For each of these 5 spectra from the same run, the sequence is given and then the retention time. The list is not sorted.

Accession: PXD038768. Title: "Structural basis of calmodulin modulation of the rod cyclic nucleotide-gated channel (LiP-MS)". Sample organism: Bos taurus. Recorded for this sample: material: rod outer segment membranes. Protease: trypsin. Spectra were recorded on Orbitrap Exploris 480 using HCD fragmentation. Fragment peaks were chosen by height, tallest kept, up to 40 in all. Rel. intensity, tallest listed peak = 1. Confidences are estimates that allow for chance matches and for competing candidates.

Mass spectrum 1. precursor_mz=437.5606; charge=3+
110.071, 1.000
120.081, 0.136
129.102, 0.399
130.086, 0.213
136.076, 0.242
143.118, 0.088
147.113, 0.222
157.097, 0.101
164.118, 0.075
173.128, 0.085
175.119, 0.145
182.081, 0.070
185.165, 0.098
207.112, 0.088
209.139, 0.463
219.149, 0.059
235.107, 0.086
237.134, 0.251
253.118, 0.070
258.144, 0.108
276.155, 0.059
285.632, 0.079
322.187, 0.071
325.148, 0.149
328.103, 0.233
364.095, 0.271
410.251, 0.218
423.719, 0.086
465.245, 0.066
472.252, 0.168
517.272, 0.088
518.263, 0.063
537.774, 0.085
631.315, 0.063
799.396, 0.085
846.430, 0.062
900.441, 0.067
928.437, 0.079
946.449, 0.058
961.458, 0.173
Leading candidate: HVIDIDRGEEK 0.99
Fragment matches:
110.071, 1.000 "imm H"
120.081, 0.136 "unknown"
129.102, 0.399 "y1-H2O"
130.086, 0.213 "y1-NH3"
136.076, 0.242 "unknown"
143.118, 0.088 "unknown"
147.113, 0.222 "y1"
157.097, 0.101 "unknown"
164.118, 0.075 "unknown"
173.128, 0.085 "unknown"
175.119, 0.145 "unknown"
182.081, 0.070 "unknown"
185.165, 0.098 "unknown"
207.112, 0.088 "unknown"
209.139, 0.463 "a2"
219.149, 0.059 "unknown"
235.107, 0.086 "unknown"
237.134, 0.251 "b2"
253.118, 0.070 "unknown"
258.144, 0.108 "y2-H2O"
276.155, 0.059 "y2"
285.632, 0.079 "unknown"
322.187, 0.071 "unknown"
325.148, 0.149 "unknown"
328.103, 0.233 "unknown"
364.095, 0.271 "unknown"
410.251, 0.218 "unknown"
423.719, 0.086 "y7++"
465.245, 0.066 "b4"
472.252, 0.168 "unknown"
517.272, 0.088 "unknown"
518.263, 0.063 "b9++"
537.774, 0.085 "y9++"
631.315, 0.063 "unknown"
799.396, 0.085 "unknown"
846.430, 0.062 "y7"
900.441, 0.067 "unknown"
928.437, 0.079 "unknown"
946.449, 0.058 "unknown"
961.458, 0.173 "y8"
RT (min): 31.8

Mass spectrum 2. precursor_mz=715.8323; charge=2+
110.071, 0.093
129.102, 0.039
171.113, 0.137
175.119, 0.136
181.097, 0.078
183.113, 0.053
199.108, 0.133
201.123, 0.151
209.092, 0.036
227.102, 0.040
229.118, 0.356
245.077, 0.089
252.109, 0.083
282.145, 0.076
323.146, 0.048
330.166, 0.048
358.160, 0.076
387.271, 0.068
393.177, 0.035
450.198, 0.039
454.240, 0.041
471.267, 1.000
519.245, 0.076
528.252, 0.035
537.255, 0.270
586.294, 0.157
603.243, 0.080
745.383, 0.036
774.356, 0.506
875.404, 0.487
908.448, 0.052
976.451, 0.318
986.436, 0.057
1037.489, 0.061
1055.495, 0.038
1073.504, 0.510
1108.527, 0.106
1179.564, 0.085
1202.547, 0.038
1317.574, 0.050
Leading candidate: LDEPTTGMDPQAR 0.99
Fragment matches:
110.071, 0.093 "unknown"
129.102, 0.039 "unknown"
171.113, 0.137 "int(PT-CO)"
175.119, 0.136 "y1"
181.097, 0.078 "int(PT-H2O)"
183.113, 0.053 "unknown"
199.108, 0.133 "int(PT)"
201.123, 0.151 "a2"
209.092, 0.036 "int(EP-H2O)"
227.102, 0.040 "int(EP)"
229.118, 0.356 "b2"
245.077, 0.089 "int(DE)"
252.109, 0.083 "unknown"
282.145, 0.076 "unknown"
323.146, 0.048 "unknown"
330.166, 0.048 "a3"
358.160, 0.076 "b3"
387.271, 0.068 "unknown"
393.177, 0.035 "unknown"
450.198, 0.039 "unknown"
454.240, 0.041 "y4-NH3"
471.267, 1.000 "y4"
519.245, 0.076 "unknown"
528.252, 0.035 "y10-H2O++"
537.255, 0.270 "y10++"
586.294, 0.157 "y5"
603.243, 0.080 "int(PTTGMD)"
745.383, 0.036 "unknown"
774.356, 0.506 "y7"
875.404, 0.487 "y8"
908.448, 0.052 "unknown"
976.451, 0.318 "y9"
986.436, 0.057 "unknown"
1037.489, 0.061 "unknown"
1055.495, 0.038 "y10-H2O"
1073.504, 0.510 "y10"
1108.527, 0.106 "unknown"
1179.564, 0.085 "unknown"
1202.547, 0.038 "y11"
1317.574, 0.050 "y12"
RT (min): 47.8

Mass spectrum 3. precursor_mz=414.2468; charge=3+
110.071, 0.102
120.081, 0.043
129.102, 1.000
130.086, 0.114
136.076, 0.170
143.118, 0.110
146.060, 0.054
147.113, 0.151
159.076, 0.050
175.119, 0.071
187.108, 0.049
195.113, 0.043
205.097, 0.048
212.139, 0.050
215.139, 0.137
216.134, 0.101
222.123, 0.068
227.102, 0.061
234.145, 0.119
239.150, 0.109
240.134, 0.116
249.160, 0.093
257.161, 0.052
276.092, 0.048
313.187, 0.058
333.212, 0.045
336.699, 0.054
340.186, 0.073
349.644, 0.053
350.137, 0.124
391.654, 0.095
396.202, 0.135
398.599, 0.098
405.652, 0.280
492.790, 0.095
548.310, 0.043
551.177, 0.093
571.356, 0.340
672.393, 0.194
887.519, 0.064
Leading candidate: KQPSKPEIVSK 0.99
Fragment matches:
110.071, 0.102 "unknown"
120.081, 0.043 "b2-H2O++"
129.102, 1.000 "y1-H2O"
130.086, 0.114 "y1-NH3"
136.076, 0.170 "unknown"
143.118, 0.110 "unknown"
146.060, 0.054 "unknown"
147.113, 0.151 "y1"
159.076, 0.050 "unknown"
175.119, 0.071 "unknown"
187.108, 0.049 "unknown"
195.113, 0.043 "unknown"
205.097, 0.048 "unknown"
212.139, 0.050 "unknown"
215.139, 0.137 "y4-NH3++"
216.134, 0.101 "y2-H2O"
222.123, 0.068 "unknown"
227.102, 0.061 "unknown"
234.145, 0.119 "y2"
239.150, 0.109 "b2-H2O"
240.134, 0.116 "b2-NH3"
249.160, 0.093 "unknown"
257.161, 0.052 "b2"
276.092, 0.048 "unknown"
313.187, 0.058 "int(PSK)"
333.212, 0.045 "y3"
336.699, 0.054 "y6++"
340.186, 0.073 "int(PEI)"
349.644, 0.053 "unknown"
350.137, 0.124 "unknown"
391.654, 0.095 "unknown"
396.202, 0.135 "unknown"
398.599, 0.098 "unknown"
405.652, 0.280 "unknown"
492.790, 0.095 "y9++"
548.310, 0.043 "y10-NH3++"
551.177, 0.093 "unknown"
571.356, 0.340 "unknown"
672.393, 0.194 "y6"
887.519, 0.064 "y8"
RT (min): 20.9

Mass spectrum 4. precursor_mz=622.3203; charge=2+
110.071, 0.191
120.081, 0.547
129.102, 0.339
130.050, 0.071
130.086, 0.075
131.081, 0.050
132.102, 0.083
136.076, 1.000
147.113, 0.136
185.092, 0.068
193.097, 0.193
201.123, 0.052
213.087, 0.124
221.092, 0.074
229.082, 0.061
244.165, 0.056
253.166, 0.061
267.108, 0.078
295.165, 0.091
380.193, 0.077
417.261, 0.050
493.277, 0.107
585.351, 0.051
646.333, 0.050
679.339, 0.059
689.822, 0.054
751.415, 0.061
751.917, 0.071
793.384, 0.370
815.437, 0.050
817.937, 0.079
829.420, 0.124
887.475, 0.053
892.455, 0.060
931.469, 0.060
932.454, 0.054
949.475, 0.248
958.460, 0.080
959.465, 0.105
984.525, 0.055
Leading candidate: HEILEGNVGYL 0.99
Fragment matches:
110.071, 0.191 "imm H"
120.081, 0.547 "unknown"
129.102, 0.339 "unknown"
130.050, 0.071 "unknown"
130.086, 0.075 "unknown"
131.081, 0.050 "unknown"
132.102, 0.083 "y1"
136.076, 1.000 "imm Y"
147.113, 0.136 "unknown"
185.092, 0.068 "unknown"
193.097, 0.193 "int(GY-CO)"
201.123, 0.052 "unknown"
213.087, 0.124 "unknown"
221.092, 0.074 "int(GY)"
229.082, 0.061 "unknown"
244.165, 0.056 "unknown"
253.166, 0.061 "unknown"
267.108, 0.078 "b2"
295.165, 0.091 "y2"
380.193, 0.077 "b3"
417.261, 0.050 "unknown"
493.277, 0.107 "b4"
585.351, 0.051 "unknown"
646.333, 0.050 "unknown"
679.339, 0.059 "b6"
689.822, 0.054 "unknown"
751.415, 0.061 "unknown"
751.917, 0.071 "unknown"
793.384, 0.370 "b7"
815.437, 0.050 "unknown"
817.937, 0.079 "unknown"
829.420, 0.124 "unknown"
887.475, 0.053 "unknown"
892.455, 0.060 "b8"
931.469, 0.060 "b9-H2O"
932.454, 0.054 "b9-NH3"
949.475, 0.248 "b9"
958.460, 0.080 "unknown"
959.465, 0.105 "unknown"
984.525, 0.055 "unknown"
RT (min): 83.8

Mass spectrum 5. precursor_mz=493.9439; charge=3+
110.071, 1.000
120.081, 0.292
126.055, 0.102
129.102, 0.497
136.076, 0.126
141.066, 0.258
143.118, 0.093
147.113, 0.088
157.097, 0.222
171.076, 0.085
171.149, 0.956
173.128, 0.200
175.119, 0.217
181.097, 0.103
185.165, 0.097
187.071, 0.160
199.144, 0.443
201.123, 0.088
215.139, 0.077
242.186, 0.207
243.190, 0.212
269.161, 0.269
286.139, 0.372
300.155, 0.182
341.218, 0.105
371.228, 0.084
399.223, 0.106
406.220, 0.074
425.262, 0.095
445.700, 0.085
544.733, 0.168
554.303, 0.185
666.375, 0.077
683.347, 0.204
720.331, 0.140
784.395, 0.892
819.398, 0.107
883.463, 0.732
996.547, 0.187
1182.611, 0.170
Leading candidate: VVVGEIVTEEHLR 0.99
Fragment matches:
110.071, 1.000 "imm H"
120.081, 0.292 "unknown"
126.055, 0.102 "unknown"
129.102, 0.497 "int(VG-CO)"
136.076, 0.126 "unknown"
141.066, 0.258 "unknown"
143.118, 0.093 "unknown"
147.113, 0.088 "unknown"
157.097, 0.222 "int(VG)"
171.076, 0.085 "unknown"
171.149, 0.956 "a2"
173.128, 0.200 "int(VT-CO)"
175.119, 0.217 "y1"
181.097, 0.103 "unknown"
185.165, 0.097 "unknown"
187.071, 0.160 "int(GE)"
199.144, 0.443 "b2"
201.123, 0.088 "int(VT)"
215.139, 0.077 "unknown"
242.186, 0.207 "unknown"
243.190, 0.212 "unknown"
269.161, 0.269 "unknown"
286.139, 0.372 "int(VGE)"
300.155, 0.182 "int(GEI)"
341.218, 0.105 "unknown"
371.228, 0.084 "unknown"
399.223, 0.106 "int(VGEI)"
406.220, 0.074 "unknown"
425.262, 0.095 "y3"
445.700, 0.085 "unknown"
544.733, 0.168 "unknown"
554.303, 0.185 "y4"
666.375, 0.077 "unknown"
683.347, 0.204 "y5"
720.331, 0.140 "unknown"
784.395, 0.892 "y6"
819.398, 0.107 "unknown"
883.463, 0.732 "y7"
996.547, 0.187 "y8"
1182.611, 0.170 "y10"
RT (min): 72.8